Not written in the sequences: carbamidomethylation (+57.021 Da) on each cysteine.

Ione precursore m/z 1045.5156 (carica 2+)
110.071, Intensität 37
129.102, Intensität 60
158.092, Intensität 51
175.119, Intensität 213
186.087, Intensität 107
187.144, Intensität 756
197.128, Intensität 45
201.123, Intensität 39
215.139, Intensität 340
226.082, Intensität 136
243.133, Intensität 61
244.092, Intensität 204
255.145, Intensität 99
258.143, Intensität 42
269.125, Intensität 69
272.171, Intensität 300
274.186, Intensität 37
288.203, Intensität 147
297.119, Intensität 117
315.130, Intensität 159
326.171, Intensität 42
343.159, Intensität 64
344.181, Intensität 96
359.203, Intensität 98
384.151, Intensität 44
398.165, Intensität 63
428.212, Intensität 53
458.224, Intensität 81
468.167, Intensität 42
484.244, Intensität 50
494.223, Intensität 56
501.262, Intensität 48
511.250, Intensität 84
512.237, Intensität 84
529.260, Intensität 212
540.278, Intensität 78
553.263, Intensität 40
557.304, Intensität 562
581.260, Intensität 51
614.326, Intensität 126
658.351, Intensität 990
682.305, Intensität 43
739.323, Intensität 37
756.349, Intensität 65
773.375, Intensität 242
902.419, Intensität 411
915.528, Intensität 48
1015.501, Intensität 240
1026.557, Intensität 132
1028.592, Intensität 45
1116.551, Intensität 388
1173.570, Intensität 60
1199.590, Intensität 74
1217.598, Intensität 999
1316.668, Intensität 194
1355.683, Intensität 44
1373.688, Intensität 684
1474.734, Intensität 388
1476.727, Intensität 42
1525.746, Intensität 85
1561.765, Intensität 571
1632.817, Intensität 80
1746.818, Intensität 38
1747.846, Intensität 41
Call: TIENASTGVTTIEDTPTSPR [confident]
Modified residues: none | Theoretical neutral mass: 2089.0175 Da | Error: -0.4 ppm | Share of listed intensity explained: 87% | Cleavages seen: 17 of 19 | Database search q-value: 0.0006 | Precursor neutral mass: 2089.017 Da | Order taken from the database: T1-I2, P16-T17
Annotated peaks: 175.119 -> y1, 272.171 -> y2, 359.203 -> y3, 557.304 -> y5, 658.351 -> y6, 773.375 -> y7, 902.419 -> y8, 1015.501 -> y9, 1116.551 -> y10, 1217.598 -> y11, 1316.668 -> y12, 1373.688 -> y13, 1474.734 -> y14, 1561.765 -> y15, 1632.817 -> y16, 215.139 -> b2, 344.181 -> b3, 458.224 -> b4, 529.260 -> b5, 158.092 -> y1-NH3, 255.145 -> y2-NH3, 540.278 -> y5-NH3, 1199.590 -> y11-H2O, 1355.683 -> y13-H2O, 197.128 -> b2-H2O, 326.171 -> b3-H2O, 511.250 -> b5-H2O, 512.237 -> b5-NH3, 756.349 -> b8-H2O, 187.144 -> a2, 501.262 -> a5, 186.087 -> int(NA), 201.123 -> int(VT), 226.082 -> int(EN-H2O), 243.133 -> int(IE), 244.092 -> int(EN), 258.143 -> int(TGV), 297.119 -> int(ENA-H2O), 315.130 -> int(ENA), 428.212 -> int(IENA)

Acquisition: Species listed for the study: Spodoptera frugiperda and Trichoplusia ni. Sample conditions: strain: Sf21; material: cells; extract: tryptic peptides, high pH reversed-phase prefractionated; method: MaxQuant Andromeda peak list, HCD FTMS. Proteins were proteolysed with trypsin. Multiply charged fragments may be listed at their singly charged m/z, since the data were charge-deconvoluted.